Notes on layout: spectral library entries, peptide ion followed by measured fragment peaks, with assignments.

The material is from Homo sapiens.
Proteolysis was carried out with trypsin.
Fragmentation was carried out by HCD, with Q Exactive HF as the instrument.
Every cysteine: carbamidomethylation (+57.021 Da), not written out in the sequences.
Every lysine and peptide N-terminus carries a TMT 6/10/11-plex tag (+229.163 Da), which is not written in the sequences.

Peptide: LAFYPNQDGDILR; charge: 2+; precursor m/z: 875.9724
110.072:14|120.081:9 "immonium F"|136.076:12 "immonium Y"|156.113:6|158.093:9 "y1-NH3"|
173.150:7|175.119:43 "y1"|186.153:10|188.160:5|212.103:10 "int(PN)"|
230.170:100 "intact tag"|230.177:22|271.177:10 "y2-NH3"|286.140:6 "int(GDI)"|315.259:27 "a1"|
340.162:7 "int(PNQ)"|343.254:40 "b1"|376.276:9|384.297:7|386.296:8 "a2"|
401.287:35 "y3"|414.291:45 "b2"|455.189:8 "int(PNQD)"|489.250:5|533.365:15 "a3"|
561.360:41 "b3"|573.336:36 "y5"|600.356:7|610.210:6|627.238:9 "int(PNQDGD)"|
631.325:12|696.429:12 "a4"|702.394:5|713.440:5|724.424:26 "b4"|
744.408:5|1027.518:14 "y9"|1408.683:5 "y12"|1409.693:5 "y12 M+1"|1596.815:7
Probability correct: 99%